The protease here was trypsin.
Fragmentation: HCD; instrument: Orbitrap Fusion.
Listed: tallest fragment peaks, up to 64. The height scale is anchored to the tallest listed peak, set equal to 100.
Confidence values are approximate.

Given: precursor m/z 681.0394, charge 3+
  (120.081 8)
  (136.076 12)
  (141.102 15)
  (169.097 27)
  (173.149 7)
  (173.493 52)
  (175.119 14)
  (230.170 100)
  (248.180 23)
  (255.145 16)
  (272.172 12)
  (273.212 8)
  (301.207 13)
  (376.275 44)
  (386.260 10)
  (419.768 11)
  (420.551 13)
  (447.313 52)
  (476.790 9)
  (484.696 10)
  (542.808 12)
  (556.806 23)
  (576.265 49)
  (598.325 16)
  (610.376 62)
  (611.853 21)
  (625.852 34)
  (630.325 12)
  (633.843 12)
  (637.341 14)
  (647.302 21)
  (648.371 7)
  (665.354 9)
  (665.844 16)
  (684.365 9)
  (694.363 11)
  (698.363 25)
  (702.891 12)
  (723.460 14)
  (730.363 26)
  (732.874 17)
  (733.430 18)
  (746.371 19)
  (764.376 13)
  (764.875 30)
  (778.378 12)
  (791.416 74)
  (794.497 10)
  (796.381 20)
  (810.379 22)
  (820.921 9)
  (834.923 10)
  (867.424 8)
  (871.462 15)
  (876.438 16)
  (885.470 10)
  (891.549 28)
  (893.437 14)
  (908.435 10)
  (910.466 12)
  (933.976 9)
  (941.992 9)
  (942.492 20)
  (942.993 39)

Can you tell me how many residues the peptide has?
Length: 15 residues.

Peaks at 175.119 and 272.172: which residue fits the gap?
A gap of 97.053 fits proline (P), residue mass 97.053.

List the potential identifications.
[TMT6plex]-AC[Carbamidomethyl]DAVFK[TMT6plex]PGPPGNPR
Confidence: very strong, 99%

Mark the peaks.
230.170 -> intact tag; 791.416 -> y8; 576.265 -> b3; 625.852 -> b7²⁺; 647.302 -> b4; 746.371 -> b5; 733.430 -> y12²⁺; 255.145 -> y2-NH3; 637.341 -> y6; 893.437 -> b6; 175.119 -> y1; 301.207 -> b1; 272.172 -> y2; 702.891 -> b9²⁺; 694.363 -> y7; 885.470 -> b13²⁺; 120.081 -> immonium F; 273.212 -> a1; 648.371 -> y10²⁺
Likely interfering peptide: [TMT6plex]-K[TMT6plex]HNNC[Carbamidomethyl]M[Oxidation]AEC[Carbamidomethyl]LTPAIYAK[TMT6plex] [z=4] - 376.275 -> y1; 447.313 -> y2; 610.376 -> y3; 723.460 -> y4; 794.497 -> y5; 891.549 -> y6